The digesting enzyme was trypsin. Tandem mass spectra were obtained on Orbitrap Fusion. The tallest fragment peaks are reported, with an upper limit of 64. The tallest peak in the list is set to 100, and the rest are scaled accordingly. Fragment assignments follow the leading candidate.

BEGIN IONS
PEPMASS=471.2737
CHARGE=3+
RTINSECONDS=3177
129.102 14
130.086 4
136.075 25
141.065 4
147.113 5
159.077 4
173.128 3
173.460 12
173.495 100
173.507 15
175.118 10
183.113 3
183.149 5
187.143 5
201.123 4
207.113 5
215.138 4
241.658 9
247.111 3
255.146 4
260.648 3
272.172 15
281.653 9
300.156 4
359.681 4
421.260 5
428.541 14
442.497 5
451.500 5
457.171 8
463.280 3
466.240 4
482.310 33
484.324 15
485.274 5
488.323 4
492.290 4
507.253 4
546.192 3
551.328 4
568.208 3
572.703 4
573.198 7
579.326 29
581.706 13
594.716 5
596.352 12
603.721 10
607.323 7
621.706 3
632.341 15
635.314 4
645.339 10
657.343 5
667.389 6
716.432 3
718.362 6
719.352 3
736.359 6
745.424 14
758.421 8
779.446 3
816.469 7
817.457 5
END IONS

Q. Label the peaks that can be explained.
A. 175.118: y_1, 272.172: y_2, 482.310: y_4, 241.658: y_4++, 596.352: y_5, 667.389: y_6, 485.274: b_4, 632.341: b_5, 745.424: b_6, 816.469: b_7, 255.146: y_2-NH3, 579.326: y_5-NH3

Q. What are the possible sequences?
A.
1) KQEVFLANPIPR: secure
Looks chimeric with: KGSSFQTVSAVFR, charge 3, m/z 471.92; its peaks: 421.260: y_3, 492.290: y_4, 507.253: b_5, 635.314: b_6, 736.359: b_7, 779.446: y_7